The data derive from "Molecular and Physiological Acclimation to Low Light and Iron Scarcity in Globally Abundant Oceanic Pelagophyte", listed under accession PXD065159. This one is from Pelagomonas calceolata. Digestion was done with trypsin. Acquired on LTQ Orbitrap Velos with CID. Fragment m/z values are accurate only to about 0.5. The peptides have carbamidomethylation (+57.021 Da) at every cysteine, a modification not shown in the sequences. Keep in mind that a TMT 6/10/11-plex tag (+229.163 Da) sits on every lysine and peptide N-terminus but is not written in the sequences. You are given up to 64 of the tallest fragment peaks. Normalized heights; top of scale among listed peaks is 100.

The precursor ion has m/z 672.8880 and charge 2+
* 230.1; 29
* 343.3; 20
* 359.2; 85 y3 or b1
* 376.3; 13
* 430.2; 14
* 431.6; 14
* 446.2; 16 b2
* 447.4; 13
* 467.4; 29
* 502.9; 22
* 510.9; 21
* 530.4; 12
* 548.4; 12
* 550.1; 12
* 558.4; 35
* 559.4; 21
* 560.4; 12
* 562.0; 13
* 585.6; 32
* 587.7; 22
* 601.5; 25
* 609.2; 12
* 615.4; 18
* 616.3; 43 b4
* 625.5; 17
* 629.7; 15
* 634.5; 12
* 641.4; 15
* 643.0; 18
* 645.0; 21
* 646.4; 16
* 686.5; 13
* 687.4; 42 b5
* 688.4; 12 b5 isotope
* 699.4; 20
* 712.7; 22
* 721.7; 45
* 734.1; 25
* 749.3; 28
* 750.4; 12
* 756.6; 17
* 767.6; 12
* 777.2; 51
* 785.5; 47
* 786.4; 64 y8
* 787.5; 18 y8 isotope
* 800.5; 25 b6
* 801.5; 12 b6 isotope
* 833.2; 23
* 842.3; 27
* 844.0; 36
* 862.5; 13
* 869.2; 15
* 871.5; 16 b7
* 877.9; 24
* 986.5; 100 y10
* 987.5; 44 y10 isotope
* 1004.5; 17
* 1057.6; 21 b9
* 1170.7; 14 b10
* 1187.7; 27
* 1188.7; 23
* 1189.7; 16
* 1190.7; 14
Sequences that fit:
1. ESLGALADAIR | 99%
Elemental formula: C55[13C]4H102N15[15N]O19
Bond coverage: 9 of 10
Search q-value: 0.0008
Precursor neutral mass: 1343.761 Da
Order not fixed by the main ion series: D8-A9